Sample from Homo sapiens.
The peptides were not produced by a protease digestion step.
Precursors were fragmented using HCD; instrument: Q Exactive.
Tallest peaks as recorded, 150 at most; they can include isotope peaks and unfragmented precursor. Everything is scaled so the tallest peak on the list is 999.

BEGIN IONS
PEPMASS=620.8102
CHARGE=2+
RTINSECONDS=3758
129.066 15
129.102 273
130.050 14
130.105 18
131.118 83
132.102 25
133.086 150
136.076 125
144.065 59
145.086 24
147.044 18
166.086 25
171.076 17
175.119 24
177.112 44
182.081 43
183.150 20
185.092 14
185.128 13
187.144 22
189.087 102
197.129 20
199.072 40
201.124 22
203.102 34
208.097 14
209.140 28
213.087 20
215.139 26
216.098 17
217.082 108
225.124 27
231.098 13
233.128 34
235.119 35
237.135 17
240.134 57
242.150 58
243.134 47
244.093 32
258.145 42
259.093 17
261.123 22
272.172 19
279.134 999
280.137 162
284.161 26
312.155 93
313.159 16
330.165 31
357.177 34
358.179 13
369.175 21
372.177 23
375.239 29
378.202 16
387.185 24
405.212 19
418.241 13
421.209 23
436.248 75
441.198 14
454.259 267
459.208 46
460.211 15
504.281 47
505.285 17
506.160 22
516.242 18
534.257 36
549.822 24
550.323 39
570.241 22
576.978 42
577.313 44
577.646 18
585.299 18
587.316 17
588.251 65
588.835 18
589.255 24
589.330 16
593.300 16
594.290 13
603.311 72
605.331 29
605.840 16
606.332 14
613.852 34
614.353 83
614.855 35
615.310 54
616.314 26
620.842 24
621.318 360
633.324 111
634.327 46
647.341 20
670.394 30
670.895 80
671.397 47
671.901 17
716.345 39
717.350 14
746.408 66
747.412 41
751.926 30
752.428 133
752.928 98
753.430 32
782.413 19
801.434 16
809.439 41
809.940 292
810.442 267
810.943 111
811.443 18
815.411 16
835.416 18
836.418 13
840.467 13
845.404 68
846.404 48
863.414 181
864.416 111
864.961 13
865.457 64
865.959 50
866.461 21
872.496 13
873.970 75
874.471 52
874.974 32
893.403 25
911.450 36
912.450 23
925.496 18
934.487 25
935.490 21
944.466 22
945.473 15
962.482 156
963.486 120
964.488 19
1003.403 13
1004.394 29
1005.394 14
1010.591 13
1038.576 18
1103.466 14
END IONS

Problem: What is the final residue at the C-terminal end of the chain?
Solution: The residue is tyrosine (Y).

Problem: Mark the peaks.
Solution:
  182.081 y1 +Y
  279.134 y2 +P
  378.202 y3 +V
  782.413 y6 +EKF
  911.450 y7 +E
  217.082 b2 +DT
  330.165 b3 +I
  459.208 b4 +E
  588.251 b5 +E
  716.345 b6 +K
  863.414 b7 +F
  962.482 b8 +V
  261.123 y2-H2O
  199.072 b2-H2O
  312.155 b3-H2O
  441.198 b4-H2O
  570.241 b5-H2O
  845.404 b7-H2O
  944.466 b8-H2O
  189.087 a2
  835.416 a7
  934.487 a8
  369.175 internal-EEK-H2O
  372.177 internal-IEE
  375.239 internal-KFV
  387.185 internal-EEK
  405.212 internal-EKF
  504.281 internal-EKFV
  534.257 internal-EEKF
  136.076 imm(Y)
  280.137 y2 isotope
  313.159 b3-H2O isotope
  460.211 b4 isotope
  505.285 internal-EKFV isotope
  589.255 b5 isotope
  717.350 b6 isotope
  836.418 a7 isotope
  846.404 b7-H2O isotope
  864.416 b7 isotope
  912.450 y7 isotope
  935.490 a8 isotope
  945.473 b8-H2O isotope
  963.486 b8 isotope
  964.488 b8 2nd isotope

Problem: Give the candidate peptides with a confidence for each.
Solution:
1. DTIEEKFVPY (0.99)

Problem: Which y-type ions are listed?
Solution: y1, y2, y3, y6 and y7.

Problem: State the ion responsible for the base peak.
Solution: What appears at m/z 279.134 is y2, namely the last 2 residues (PY), charge 1+.